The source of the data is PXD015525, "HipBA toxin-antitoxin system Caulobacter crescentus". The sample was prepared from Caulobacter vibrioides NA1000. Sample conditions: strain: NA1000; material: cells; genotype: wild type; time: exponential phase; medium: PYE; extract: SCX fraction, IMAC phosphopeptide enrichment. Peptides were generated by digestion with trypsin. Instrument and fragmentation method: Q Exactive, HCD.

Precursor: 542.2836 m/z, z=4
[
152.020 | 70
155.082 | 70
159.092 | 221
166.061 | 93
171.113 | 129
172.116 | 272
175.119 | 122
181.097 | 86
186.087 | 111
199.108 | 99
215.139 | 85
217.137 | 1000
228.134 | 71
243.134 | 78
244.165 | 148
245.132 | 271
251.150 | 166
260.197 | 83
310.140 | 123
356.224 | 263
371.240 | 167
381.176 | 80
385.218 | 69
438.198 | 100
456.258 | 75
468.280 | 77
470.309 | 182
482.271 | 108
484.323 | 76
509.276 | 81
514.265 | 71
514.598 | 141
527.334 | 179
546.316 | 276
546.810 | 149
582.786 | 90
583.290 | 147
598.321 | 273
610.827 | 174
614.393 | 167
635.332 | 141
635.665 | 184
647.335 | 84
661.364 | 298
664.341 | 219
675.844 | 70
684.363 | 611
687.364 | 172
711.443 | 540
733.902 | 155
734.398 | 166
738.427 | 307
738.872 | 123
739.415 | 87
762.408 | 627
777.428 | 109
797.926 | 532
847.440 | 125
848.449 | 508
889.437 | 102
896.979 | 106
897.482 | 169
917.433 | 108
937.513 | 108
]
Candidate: MIEPTAGVFEGREHQLPVR
Assignment confidence: 99%
Molecular formula: C95H152N28O28S
Calculated monoisotopic mass: 2165.1052 Da
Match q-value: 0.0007
Protein match: Short-chain acyl-CoA hydrolase (CCNA_03342, A0A0H3CC32)
Species: Caulobacter vibrioides
Order taken from the database: M1-I2, E10-Q15, P17-V18
Ion assignments: PT-CO internal = 171.11 | y1 = 175.12 | PT-H2O internal = 181.10 | PT internal = 199.11 | IE-CO internal = 215.14 | a2 = 217.14 | AGV internal = 228.13 | IE internal = 243.13 | b2 = 245.13 | y3 = 371.24 | y4 = 484.32 | y16 3+ = 598.32 | y10 2+ = 610.83 | y11-NH3 2+ = 675.84 | y11 2+ = 684.36 | y12 2+ = 733.90 | y12 2+ iso1 = 734.40 | y13 2+ = 762.41 | y14 2+ = 797.93 | y15 2+ = 848.45 | b16-H2O 2+ = 889.44 | y16 2+ = 896.98 | y16 2+ iso1 = 897.48
Another precursor seems to contribute: LHAGVADLWDSGRVK, charge 3, m/z 541.96; its peaks: b2 = 251.15 | y6 = 661.36 | b7 = 664.34 | b8 = 777.43 | y7 = 847.44